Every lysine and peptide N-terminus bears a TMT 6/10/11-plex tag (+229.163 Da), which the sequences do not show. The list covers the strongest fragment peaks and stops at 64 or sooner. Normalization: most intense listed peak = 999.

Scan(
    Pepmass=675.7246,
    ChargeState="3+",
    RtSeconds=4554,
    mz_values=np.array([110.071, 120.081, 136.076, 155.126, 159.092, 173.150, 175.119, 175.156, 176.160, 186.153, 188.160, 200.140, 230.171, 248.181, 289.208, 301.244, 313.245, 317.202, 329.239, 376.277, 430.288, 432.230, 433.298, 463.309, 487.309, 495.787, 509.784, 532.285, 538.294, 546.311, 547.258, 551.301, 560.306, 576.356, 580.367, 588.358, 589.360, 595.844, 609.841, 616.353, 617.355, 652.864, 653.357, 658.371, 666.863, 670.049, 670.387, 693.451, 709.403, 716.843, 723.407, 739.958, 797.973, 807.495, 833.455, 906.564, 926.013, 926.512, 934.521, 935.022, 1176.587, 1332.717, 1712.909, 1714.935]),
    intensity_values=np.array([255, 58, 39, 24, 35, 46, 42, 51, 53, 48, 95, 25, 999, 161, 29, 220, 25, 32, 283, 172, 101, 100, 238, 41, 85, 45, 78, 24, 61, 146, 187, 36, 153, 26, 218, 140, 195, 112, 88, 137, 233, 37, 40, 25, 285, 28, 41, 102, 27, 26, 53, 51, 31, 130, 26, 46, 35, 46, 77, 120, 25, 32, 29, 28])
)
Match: SDDKNTVNLFGK 0.99
Calculated monoisotopic mass: 2024.1511 Da | Mass error: +0.4 ppm | Explained intensity: 49% | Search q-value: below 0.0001 | Protein match: Nuclear factor NF-kappa-B p105 subunit (NFKB1, P19838) | Protein positions: 449-460 | Taxon: Homo sapiens | Order not fixed by the main ion series: K4-N5
Peak assignments: 230.171 [cleaved tag], 666.863 [b(8)++], 433.298 [y(2)], 580.367 [y(3)], 547.258 [b(3)], 376.277 [y(1)], 560.306 [b(6)++], 807.495 [y(5)], 693.451 [y(4)], 432.230 [b(2)], 609.841 [b(7)++], 509.784 [b(5)++], 120.081 [imm F], 723.407 [b(9)++], 739.958 [y(9)++], 906.564 [y(6)], 670.387 [prec-NH3+++ isotope], 551.301 [b(6)-H2O++], 317.202 [b(1)], 1332.717 [b(8)], 289.208 [a(1)], 670.049 [prec-NH3+++]

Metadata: Material from Homo sapiens was analysed. Enzyme used for proteolysis: trypsin. Fragmentation: HCD; instrument: LTQ Orbitrap.